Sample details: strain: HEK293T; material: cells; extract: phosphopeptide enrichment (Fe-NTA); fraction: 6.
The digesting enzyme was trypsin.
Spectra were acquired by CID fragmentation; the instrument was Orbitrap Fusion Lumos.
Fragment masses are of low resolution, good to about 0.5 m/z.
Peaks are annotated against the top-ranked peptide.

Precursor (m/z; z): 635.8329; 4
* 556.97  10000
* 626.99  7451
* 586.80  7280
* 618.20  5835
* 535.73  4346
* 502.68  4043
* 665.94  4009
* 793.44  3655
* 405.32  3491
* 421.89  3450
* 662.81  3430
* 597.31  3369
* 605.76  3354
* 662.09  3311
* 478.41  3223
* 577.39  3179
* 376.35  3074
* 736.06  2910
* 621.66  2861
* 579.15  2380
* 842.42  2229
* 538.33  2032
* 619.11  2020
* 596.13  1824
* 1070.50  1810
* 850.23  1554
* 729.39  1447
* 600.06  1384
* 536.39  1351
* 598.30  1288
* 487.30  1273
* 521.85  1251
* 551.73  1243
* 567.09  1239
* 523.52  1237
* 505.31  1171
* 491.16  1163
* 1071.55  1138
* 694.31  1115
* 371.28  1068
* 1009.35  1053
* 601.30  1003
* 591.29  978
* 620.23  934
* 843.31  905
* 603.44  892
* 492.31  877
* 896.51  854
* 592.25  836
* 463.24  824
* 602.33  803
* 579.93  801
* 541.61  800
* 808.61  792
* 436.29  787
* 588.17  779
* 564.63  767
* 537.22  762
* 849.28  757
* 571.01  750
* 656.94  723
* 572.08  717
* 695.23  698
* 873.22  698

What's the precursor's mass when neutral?
2539.302 Da, obtained as 4 × (m/z − 1.00728).

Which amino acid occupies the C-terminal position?
Lysine, symbol K.

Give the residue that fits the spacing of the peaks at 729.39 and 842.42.
The match is leucine or isoleucine (L/I): gap 113.03, residue mass 113.08.

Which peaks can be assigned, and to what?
[(376.35, "y1"), (463.24, "y5 2+"), (491.16, "y10 3+"), (556.97, "y8-H3PO4 2+"), (567.09, "y12 3+"), (577.39, "y7 2+"), (605.76, "y8 2+"), (656.94, "b9-H2O 2+"), (662.81, "y9 2+"), (665.94, "b9 2+"), (694.31, "b10 2+"), (729.39, "b4"), (736.06, "y10 2+"), (793.44, "y11 2+"), (808.61, "b12 2+"), (842.42, "b5"), (843.31, "b5 isotope"), (850.23, "y12 2+"), (873.22, "b13 2+"), (1070.50, "b7"), (1071.55, "b7 isotope")]

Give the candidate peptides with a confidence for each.
(tmt)-LEQEILDFIGNNES(ph)PRK(tmt)
Assignment confidence: 0.99

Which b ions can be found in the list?
b4, b5, b7, b9, b10, b12 and b13.

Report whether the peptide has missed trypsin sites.
Uncut after R16; total 1.

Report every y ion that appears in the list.
y1, y5, y7, y8, y9, y10, y11 and y12.

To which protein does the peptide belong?
R3H domain-containing protein 1 (R3HDM1, Q15032), residues 174 to 190.